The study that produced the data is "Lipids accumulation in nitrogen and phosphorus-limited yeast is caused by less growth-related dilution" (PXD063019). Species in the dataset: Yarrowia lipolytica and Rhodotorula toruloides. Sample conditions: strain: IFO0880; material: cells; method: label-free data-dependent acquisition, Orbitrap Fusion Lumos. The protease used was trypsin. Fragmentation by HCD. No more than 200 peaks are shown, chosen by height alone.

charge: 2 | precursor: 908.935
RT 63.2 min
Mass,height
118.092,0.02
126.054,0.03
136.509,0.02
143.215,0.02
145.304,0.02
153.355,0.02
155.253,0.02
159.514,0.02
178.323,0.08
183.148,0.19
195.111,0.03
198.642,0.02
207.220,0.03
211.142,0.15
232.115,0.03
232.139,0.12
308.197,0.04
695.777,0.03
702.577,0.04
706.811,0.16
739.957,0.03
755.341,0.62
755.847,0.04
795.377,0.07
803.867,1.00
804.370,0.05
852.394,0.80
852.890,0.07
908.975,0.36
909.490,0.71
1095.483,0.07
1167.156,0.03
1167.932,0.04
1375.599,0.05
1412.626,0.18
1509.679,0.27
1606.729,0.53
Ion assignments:
232.139	y2
795.377	y6
1095.483	y9
1412.626	y12
706.811	y12++
1509.679	y13
755.341	y13++
1606.729	y14
803.867	y14++
852.394	y15++
211.142	b2
308.197	b3
183.148	a2
195.111	int(PP)
755.847	y13++ M+1
804.370	y14++ M+1
852.890	y15++ M+1
Rank 1: LPPPPGYANDYVWDGR
Conf.: 0.90
Close rivals: none close
Chemical formula: C85H117N21O24
Calculated monoisotopic mass: 1815.8580 Da
Matched intensity: 73%
Backbone bonds with an ion: 7 of 15
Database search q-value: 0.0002
Protein: BY PROTMAP: gi|647397374|emb|CDR40350.1| RHTO0S05e02102g1_1 [Rhodosporidium toruloides] (FGENESH: predicted gene_6.453, A0A0K3CGJ1)
Position in protein: 395-410
Protein's organism: Rhodotorula toruloides
Measured neutral mass: 1815.855 Da
Order taken from the database: P5-Y7, A8-D10, Y11-D14, G15-R16